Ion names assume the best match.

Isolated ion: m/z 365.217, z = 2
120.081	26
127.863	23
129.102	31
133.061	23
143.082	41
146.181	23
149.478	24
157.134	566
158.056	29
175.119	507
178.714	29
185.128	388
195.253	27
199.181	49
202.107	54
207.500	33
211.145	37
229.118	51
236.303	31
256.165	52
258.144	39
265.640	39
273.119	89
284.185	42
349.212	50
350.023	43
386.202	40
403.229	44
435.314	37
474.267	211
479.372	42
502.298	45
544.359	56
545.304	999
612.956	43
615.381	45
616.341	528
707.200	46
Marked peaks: y1 +R = 175.119; y3 +ID = 403.229; y4 +A = 474.267; y5 +A = 545.304; y6 +A = 616.341; b2 +LA = 185.128; b3 +A = 256.165; y2-NH3 = 273.119; y3-NH3 = 386.202; a2 = 157.134; int AA = 143.082; int ID = 229.118
Proposed peptide: LAAAIDR (medium, 70%); alternatively something else (very low, 30%)

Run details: The analysed material came from Candidatus Thiodictyon syntrophicum str. Cad16. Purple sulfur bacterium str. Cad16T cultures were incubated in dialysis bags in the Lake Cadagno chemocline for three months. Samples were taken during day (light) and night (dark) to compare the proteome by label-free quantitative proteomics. Conditions of this sample: strain: Cad16T; genome: GCA_002813775.1; material: cells from in situ dialysis bag culture; medium: autotrophic Pfennig's medium II; setting: Lake Cadagno chemocline, in situ. The proteins had been digested by trypsin. Recorded with HCD fragmentation (instrument: Q Exactive).